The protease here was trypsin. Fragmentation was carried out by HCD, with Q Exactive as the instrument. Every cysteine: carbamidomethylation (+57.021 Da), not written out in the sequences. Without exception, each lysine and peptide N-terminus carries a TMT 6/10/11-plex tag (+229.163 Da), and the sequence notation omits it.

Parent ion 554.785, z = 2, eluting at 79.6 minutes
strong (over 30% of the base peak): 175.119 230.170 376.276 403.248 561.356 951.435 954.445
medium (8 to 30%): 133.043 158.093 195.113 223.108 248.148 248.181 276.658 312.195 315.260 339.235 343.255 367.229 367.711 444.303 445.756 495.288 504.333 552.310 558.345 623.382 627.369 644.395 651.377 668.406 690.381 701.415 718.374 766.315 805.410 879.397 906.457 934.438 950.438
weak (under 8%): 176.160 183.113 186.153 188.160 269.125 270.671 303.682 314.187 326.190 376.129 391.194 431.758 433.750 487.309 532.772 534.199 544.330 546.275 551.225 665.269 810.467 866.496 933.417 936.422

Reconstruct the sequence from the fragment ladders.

The neutral mass is 1107.555 Da for the 2+ precursor at m/z 554.785.

y ions read from the C-terminal end; the starting point is water plus a proton (19.018):
y1 175.119: +156.101 = R
y3 391.194: +216.075 = maybe D + T, or E + S; order not shown
y4 551.225: +160.031 = C(+57.02)
y5 665.269: +114.044 = N
y6 766.315: +101.046 = T
Interval from the last y ion to the full peptide (MH+): 342.25 = L/I with the terminal +229.16

With a proton (1.007) as the starting point, the b ladder from the N-terminus reads:
b1 343.255: +342.248 = L/I with the terminal +229.16
b2 444.303: +101.048 = T
b3 558.345: +114.042 = N
b4 718.374: +160.029 = C(+57.02)
b5 805.410: +87.036 = S
Remainder from the last b ion to MH+ minus water: 285.14 = maybe E + R, or V + W; order not shown

Given the precursor mass, the b ion at 805.410 and the y ion at 175.119 break bonds that are 129.04 apart: E

ITNCSER is the matched peptide, and its calculated mass is 1107.555 Da. The steps do not tell L from I, so the letters chosen there are not shown by the ladders.

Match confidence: 99%
Labelled peaks: imm(C(cam)) = 133.04 | y1-NH3 = 158.09 | y1 = 175.12 | intact tag = 230.17 | a1 = 315.26 | b1 = 343.26 | internal-TNC = 376.13 | y3 = 391.19 | b2 = 444.30 | y4-NH3 = 534.20 | p-NH3^2 = 546.28 | y4 = 551.23 | b3 = 558.35 | y5 = 665.27 | a4 = 690.38 | b4 = 718.37 | y6 = 766.32 | b5 = 805.41